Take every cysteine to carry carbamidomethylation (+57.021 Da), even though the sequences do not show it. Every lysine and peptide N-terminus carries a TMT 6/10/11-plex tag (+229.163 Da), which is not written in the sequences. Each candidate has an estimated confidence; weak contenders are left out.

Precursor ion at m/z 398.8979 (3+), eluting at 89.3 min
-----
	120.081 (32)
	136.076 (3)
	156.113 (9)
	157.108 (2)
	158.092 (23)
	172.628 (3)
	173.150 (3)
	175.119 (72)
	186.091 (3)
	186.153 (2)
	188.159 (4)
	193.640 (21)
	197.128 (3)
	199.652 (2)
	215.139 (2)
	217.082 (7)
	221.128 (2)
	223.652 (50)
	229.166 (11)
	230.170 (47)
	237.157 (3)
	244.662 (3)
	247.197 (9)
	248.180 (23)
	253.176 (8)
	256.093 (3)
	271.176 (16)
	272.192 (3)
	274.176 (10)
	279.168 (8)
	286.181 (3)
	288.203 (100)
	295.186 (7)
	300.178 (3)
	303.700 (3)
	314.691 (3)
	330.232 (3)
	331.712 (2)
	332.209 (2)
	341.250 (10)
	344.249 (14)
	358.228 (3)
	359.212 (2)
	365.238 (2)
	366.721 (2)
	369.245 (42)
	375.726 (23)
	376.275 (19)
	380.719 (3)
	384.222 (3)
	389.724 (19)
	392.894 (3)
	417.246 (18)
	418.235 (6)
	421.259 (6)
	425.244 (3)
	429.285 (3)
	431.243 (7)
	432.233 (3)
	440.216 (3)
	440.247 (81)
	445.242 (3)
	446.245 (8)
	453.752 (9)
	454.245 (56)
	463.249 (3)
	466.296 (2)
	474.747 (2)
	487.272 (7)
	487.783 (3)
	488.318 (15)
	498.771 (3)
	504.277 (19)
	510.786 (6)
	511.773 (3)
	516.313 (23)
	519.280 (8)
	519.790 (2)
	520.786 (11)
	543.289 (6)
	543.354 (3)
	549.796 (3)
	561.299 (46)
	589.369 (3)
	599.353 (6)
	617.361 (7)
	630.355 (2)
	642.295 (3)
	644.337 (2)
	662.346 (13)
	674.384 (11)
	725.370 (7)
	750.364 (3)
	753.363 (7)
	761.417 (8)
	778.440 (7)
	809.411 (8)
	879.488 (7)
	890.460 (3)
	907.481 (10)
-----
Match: RFTGSEIR
Estimated probability: 0.99
Mods: only the fixed ones
Precursor error: -0.1 ppm
Intensity explained: 53%
Cleavages seen: 7 of 7
Species: Homo sapiens
Precursor neutral mass: 1193.672 Da
Cleavage: one end was not made by the enzyme
Order not fixed by the main ion series: none
Peaks accounted for: 175.119 y1; 288.203 y2; 417.246 y3; 504.277 y4; 561.299 y5; 662.346 y6; 809.411 y7; 193.640 b1++; 778.440 b5; 389.724 b5++; 907.481 b6; 454.245 b6++; 510.786 b7++; 157.108 y1-H2O; 158.092 y1-NH3; 271.176 y2-NH3; 543.289 y5-H2O; 644.337 y6-H2O; 516.313 b2-NH3; 617.361 b3-NH3; 674.384 b4-NH3; 761.417 b5-NH3; 380.719 b5-H2O++; 890.460 b6-NH3; 445.242 b6-H2O++; 879.488 a6; 392.894 p-H2O+++; 217.082 int SE; 120.081 immonium F; 230.170 intact tag

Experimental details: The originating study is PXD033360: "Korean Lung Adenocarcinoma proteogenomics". Source species: Homo sapiens. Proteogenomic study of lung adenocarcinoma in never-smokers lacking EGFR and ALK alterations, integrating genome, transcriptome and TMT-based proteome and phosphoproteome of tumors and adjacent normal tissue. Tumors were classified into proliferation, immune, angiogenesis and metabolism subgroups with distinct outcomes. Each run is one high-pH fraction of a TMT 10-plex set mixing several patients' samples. The sample: material: lung tissue; clinical group: never-smoker lung adenocarcinoma without EGFR or ALK alteration; extract: tryptic peptides, high-pH reversed-phase fraction, global proteome; fraction: 17. Proteins were digested with trypsin. Spectra from Q Exactive, fragmentation method HCD.